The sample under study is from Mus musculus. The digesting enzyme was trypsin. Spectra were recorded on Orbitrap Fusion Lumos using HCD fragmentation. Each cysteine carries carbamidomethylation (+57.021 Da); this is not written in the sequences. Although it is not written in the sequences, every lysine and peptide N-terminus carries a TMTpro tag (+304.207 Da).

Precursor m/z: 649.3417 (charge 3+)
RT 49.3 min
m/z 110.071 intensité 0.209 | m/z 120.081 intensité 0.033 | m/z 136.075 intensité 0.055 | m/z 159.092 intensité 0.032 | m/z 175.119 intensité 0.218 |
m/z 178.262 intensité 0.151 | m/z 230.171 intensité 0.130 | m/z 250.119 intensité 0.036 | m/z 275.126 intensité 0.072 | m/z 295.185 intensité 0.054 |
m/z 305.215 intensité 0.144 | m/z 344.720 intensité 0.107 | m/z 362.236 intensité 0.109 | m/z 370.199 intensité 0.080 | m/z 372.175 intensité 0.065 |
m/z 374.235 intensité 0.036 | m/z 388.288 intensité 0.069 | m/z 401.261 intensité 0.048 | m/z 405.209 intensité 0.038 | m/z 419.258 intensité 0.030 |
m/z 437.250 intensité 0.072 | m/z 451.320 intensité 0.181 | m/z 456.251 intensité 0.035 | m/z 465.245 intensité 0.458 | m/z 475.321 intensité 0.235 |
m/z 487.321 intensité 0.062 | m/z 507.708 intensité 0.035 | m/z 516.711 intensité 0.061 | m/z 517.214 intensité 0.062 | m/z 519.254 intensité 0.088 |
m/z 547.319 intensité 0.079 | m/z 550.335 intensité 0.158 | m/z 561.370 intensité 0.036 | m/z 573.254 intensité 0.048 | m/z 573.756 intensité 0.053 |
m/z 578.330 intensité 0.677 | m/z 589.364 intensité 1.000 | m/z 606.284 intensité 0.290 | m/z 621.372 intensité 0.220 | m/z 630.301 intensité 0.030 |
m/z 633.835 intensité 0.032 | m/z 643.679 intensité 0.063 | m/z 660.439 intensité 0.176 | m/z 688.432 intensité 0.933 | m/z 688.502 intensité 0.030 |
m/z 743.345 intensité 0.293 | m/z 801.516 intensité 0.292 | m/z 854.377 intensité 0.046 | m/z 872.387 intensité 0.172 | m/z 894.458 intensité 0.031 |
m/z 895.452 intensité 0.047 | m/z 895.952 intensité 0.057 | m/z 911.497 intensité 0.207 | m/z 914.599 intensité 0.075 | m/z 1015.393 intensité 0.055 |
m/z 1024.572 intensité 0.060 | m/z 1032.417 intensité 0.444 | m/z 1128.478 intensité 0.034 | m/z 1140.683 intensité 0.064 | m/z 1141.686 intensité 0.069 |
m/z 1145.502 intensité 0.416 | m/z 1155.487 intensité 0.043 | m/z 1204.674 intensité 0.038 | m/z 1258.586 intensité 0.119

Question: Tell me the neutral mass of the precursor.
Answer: 1945.003 Da, i.e. (m/z − 1.00728) × 3.

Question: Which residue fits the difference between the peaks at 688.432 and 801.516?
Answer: The spacing comes out at 113.084. That corresponds to leucine or isoleucine (L/I), residue mass 113.084.

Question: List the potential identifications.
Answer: GINVILCEHSNTER
Certainty: 99%
Could also be: none close

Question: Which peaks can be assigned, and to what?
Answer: 175.119 (y1 +R) | 405.209 (y3 +TE) | 519.254 (y4 +N) | 606.284 (y5 +S) | 743.345 (y6 +H) | 372.175 (y6++) | 872.387 (y7 +E) | 1032.417 (y8 +C) | 516.711 (y8++) | 1145.502 (y9 +L) | 573.254 (y9++) | 1258.586 (y10 +I) | 362.236 (b1 +G) | 475.321 (b2 +I) | 589.364 (b3 +N) | 688.432 (b4 +V) | 801.516 (b5 +I) | 914.599 (b6 +L) | 854.377 (y7-H2O) | 1015.393 (y8-NH3) | 507.708 (y8-H2O++) | 1128.478 (y9-NH3) | 561.370 (a3) | 660.439 (a4) | 110.071 (H immonium) | 305.215 (whole tag) | 517.214 (y8++ isotope) | 573.756 (y9++ isotope)